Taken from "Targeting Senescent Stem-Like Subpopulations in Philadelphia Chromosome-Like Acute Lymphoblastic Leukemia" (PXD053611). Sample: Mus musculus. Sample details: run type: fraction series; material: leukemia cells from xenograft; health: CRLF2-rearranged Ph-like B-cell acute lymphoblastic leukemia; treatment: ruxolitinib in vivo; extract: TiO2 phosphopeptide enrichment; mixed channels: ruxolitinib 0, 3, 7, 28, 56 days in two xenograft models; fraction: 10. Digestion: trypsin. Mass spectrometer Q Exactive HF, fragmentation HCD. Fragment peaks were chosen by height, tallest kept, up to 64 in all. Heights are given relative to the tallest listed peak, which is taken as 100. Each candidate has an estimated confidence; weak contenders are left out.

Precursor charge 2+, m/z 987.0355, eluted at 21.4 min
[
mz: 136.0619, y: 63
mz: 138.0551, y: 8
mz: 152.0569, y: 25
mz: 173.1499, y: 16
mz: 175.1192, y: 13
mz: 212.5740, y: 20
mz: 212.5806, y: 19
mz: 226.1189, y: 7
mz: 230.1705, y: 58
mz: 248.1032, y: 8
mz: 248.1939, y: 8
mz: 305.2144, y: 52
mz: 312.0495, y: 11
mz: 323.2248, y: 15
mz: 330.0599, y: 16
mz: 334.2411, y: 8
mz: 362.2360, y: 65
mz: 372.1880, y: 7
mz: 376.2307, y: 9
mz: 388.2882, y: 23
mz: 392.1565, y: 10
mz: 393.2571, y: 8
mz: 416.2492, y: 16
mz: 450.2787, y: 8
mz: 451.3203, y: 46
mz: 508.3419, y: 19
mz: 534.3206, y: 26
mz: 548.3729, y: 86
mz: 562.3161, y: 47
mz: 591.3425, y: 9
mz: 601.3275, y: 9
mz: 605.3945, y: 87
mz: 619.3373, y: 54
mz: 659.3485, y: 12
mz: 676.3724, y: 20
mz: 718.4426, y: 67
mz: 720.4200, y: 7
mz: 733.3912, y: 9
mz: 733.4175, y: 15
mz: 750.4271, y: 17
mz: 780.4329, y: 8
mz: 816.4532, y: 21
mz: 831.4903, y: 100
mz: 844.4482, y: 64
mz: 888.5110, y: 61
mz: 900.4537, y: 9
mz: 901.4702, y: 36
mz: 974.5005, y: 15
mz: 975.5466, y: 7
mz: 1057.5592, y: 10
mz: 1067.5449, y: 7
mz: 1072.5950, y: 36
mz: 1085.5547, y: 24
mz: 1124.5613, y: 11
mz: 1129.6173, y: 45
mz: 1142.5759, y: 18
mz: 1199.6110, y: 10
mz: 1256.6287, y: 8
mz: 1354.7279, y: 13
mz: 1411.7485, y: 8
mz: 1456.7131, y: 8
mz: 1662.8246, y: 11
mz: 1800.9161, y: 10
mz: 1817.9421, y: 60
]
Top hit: [+304.2071]-GP[+15.9949]SGPQGPSGP[+15.9949]P[+15.9949]GPK[+304.2071] 0.75
Observed mass: 1972.056 Da
Fragment assignments: PQ internal at 226.12, cleaved tag at 305.21, a1 at 334.24, b1 at 362.24, y1 at 451.32, a3 at 534.32, y2 at 548.37, b3 at 562.32, a4 at 591.34, b4-H2O at 601.33, y3 at 605.39, b4 at 619.34, y4 at 718.44, a6 at 816.45, y5 at 831.49, b6 at 844.45, y6 at 888.51, b7 at 901.47, y7 at 975.55, a9 at 1057.56, b9-H2O at 1067.54, y8 at 1072.60, b9 at 1085.55, b10-H2O at 1124.56, y9 at 1129.62, b10 at 1142.58, y11 at 1354.73, y12 at 1411.75